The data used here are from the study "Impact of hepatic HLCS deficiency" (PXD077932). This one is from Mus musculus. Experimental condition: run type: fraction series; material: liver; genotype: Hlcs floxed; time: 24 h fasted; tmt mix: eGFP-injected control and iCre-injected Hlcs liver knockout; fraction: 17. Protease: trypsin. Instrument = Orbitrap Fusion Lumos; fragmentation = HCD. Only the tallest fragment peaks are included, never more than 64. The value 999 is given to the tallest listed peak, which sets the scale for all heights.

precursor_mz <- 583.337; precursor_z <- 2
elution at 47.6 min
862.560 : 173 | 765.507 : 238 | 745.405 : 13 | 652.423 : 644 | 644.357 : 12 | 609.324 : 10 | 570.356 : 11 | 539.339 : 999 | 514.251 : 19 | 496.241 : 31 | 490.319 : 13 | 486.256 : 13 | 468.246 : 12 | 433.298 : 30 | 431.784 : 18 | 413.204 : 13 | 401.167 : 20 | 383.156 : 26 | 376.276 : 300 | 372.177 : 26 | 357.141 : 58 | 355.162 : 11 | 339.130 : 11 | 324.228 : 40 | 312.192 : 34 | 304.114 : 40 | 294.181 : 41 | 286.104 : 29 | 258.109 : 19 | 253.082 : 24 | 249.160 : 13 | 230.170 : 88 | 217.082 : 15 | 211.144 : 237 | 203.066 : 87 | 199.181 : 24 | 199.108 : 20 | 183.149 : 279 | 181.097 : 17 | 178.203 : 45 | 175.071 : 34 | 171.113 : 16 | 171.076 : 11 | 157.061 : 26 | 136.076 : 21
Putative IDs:
1. SDTPLIYK[TMT6plex] (confidence 99%)
Formula: C51[13C]4H89N10[15N]O16; Calculated monoisotopic mass: 1164.6593 Da; Matched intensity: 90%; Neutral mass: 1164.659 Da
Peak identities: 539.339 y2+, 652.423 y3+, 376.276 y1+, 183.149 int(PL-CO), 765.507 y4+, 211.144 int(PL), 862.560 y5+, 230.170 intact tag, 203.066 b2+, 294.181 int(TPL-H2O), 324.228 int(PLI), 304.114 b3+, 312.192 int(TPL), 175.071 a2+, 496.241 b5-H2O+, 286.104 b3-H2O+, 383.156 b4-H2O+, 136.076 Imm-Y, 199.108 int(TP), 401.167 b4+, 514.251 b5+, 431.784 y5++, 181.097 int(TP-H2O), 171.113 int(TP-CO), 217.082 int(DT), 486.256 a5+, 609.324 b6-H2O+